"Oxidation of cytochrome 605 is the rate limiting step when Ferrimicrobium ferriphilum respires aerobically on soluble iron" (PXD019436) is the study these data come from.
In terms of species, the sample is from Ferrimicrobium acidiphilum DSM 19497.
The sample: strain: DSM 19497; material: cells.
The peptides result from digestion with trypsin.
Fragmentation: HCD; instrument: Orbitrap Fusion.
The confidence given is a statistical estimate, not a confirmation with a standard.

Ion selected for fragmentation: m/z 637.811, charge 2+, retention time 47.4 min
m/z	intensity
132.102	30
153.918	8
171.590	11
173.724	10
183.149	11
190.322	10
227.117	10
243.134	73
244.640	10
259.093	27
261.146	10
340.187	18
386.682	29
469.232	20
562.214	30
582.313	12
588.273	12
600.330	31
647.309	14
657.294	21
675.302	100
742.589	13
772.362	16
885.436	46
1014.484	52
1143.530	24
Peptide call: SPDFDLPIEEL
Estimated confidence: very likely
Modifications: none
Elemental formula: C58H87N11O21
Bond coverage: 6 of 10
Taxon: Ferrimicrobium acidiphilum
Observed mass: 1273.607 Da
Peptide ends: one end was not made by the enzyme
Residues whose order the peaks leave open: S1-D5
Fragment annotation:
675.302  b6+
243.134  y2-H2O+
1014.484  b9+
885.436  b8+
600.330  y5+
562.214  b5+
132.102  y1+
259.093  EE internal
1143.530  b10+
657.294  b6-H2O+
469.232  PIEE internal
340.187  PIE internal
772.362  b7+
647.309  a6+
582.313  y5-H2O+
588.273  PDFDL internal
261.146  y2+